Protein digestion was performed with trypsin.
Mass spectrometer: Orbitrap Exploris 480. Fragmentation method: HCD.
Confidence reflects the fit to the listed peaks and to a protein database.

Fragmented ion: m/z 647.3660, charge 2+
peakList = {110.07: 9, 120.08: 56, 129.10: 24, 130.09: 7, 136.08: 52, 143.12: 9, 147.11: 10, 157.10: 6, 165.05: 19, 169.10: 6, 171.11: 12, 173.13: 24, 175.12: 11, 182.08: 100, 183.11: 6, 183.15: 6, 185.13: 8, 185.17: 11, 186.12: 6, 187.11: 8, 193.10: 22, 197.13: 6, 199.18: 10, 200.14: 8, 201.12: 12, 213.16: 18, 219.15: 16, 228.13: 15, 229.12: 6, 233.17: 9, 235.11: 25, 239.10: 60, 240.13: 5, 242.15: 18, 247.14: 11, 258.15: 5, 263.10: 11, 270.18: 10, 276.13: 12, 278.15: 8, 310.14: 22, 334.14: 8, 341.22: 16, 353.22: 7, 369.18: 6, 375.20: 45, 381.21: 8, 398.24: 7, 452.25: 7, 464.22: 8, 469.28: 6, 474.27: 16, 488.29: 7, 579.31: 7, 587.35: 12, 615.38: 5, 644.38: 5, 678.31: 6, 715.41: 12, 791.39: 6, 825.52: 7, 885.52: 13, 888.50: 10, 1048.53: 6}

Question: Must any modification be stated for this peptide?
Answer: None to report.

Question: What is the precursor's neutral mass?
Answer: The neutral mass is 1292.717 Da, from (m/z − 1.00728) × 2.

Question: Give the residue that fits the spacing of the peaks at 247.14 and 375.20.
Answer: Peak-to-peak difference 128.06; matches glutamine (Q), residue mass 128.06.

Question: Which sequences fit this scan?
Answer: VFQVLQLGVAGY
Conf.: 99%

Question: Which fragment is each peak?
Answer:
ion	m/z
imm. F	120.08
internal GV-CO	129.10
imm. Y	136.08
internal LG-CO	143.12
internal GV	157.10
internal LG	171.11
y1	182.08
internal VL-CO	185.17
internal QV-CO	200.14
internal VL	213.16
a2	219.15
internal QV	228.13
y2	239.10
internal LQ	242.15
b2	247.14
internal LGV	270.18
internal FQ	276.13
y3	310.14
internal QVL	341.22
b3	375.20
internal QLGV	398.24
internal QVLQ	469.28
b4	474.27
internal FQVL	488.29
y6	579.31
b5	587.35
b6	715.41
b8	885.52